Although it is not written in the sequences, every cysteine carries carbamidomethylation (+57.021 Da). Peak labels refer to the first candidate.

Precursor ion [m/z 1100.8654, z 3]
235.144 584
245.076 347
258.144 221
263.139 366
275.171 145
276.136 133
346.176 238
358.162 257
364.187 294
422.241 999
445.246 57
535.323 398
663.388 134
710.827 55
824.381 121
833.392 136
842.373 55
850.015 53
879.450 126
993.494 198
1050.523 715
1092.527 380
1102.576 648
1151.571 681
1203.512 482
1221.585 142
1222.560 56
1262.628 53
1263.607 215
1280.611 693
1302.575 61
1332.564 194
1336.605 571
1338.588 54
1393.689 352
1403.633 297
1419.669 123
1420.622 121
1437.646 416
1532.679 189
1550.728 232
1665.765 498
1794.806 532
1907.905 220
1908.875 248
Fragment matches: y2 (275.17), y3 (422.24), y4 (535.32), y5 (663.39), y7 (879.45), y8 (993.49), y9 (1050.52), y10 (1151.57), y11 (1280.61), y12 (1393.69), y25++ (1419.67), b2 (263.14), b3 (364.19), b10 (1092.53), b11 (1221.59), b12 (1336.61), b13 (1437.65), b14 (1550.73), b15 (1665.77), b15++ (833.39), b16 (1794.81), b17 (1907.91), y2-NH3 (258.14), y11-NH3 (1263.61), b3-H2O (346.18), b4-H2O (445.25), b13-NH3 (1420.62), b13-NH3++ (710.83), b15-H2O++ (824.38), a2 (235.14), internal DE (245.08), internal FQ (276.14), internal IDE (358.16)
Interpretation: VYTVTGERADEDTIDELIETGNSEQIFQK
Assignment confidence: 99%
Elemental formula: C141H222N36O55
Calculated mass: 3299.5681 Da
Matched intensity: 82%
Bonds covered: 20 of 28
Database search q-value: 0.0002
Precursor neutral mass: 3299.574 Da
Order not fixed by the main ion series: V1-Y2, T5-D10, S23-E24, Q28-K29

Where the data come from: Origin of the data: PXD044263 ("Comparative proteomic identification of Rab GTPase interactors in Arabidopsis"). Sample source (organism): Arabidopsis thaliana. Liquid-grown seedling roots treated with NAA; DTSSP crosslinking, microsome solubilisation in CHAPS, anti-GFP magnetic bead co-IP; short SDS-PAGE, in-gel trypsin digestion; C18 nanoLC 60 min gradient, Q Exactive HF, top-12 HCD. Experimental condition: strain: Col-0; material: roots; treatment: naphthyl acetic acid; dose: 5 µM; time: 3 days after treatment (17 days growth); medium: 0.3x Murashige and Skoog, 1% sucrose, liquid; extract: anti-GFP co-immunoprecipitation of crosslinked microsomes. The digestion used trypsin.